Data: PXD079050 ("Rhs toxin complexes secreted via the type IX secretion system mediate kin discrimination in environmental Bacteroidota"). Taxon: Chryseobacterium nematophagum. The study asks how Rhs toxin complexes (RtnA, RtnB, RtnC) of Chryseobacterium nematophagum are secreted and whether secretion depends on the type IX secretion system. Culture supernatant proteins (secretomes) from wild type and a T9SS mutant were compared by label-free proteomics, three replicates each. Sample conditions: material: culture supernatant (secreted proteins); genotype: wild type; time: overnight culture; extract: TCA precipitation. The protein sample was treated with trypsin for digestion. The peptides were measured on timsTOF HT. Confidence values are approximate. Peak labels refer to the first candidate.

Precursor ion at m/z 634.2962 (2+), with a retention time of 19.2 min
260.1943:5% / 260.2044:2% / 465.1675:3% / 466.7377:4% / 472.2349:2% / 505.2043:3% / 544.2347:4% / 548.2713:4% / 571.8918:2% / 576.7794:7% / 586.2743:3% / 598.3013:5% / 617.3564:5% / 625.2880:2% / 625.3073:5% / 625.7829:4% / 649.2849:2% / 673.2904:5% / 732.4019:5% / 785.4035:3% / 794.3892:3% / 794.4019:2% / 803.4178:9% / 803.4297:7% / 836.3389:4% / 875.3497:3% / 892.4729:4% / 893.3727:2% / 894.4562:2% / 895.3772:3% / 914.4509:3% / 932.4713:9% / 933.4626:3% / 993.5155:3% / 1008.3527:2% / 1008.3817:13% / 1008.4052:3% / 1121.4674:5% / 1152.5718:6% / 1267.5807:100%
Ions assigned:
260.1943 → y2
617.3564 → y5
732.4019 → y6
803.4297 → y7
932.4713 → y8
466.7377 → y8 2+
548.2713 → y9 2+
1152.5718 → y10
576.7794 → y10 2+
465.1675 → b4
893.3727 → b8
1008.3817 → b9
1121.4674 → b10
472.2349 → y4-NH3
785.4035 → y7-H2O
914.4509 → y8-H2O
875.3497 → b8-H2O
625.2880 → precursor-H2O 2+
625.7829 → precursor-NH3 2+
1267.5807 → precursor
Matches: {"DGYEADKNDIK": "high, 99%"}
Elemental formula: C53H82N14O22 | Theoretical neutral mass: 1266.5728 Da | Precursor mass error: +4.0 ppm | Explained intensity: 74% | Bonds covered: 9 of 10 | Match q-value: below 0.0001 | Order not fixed by the main ion series: K7-N8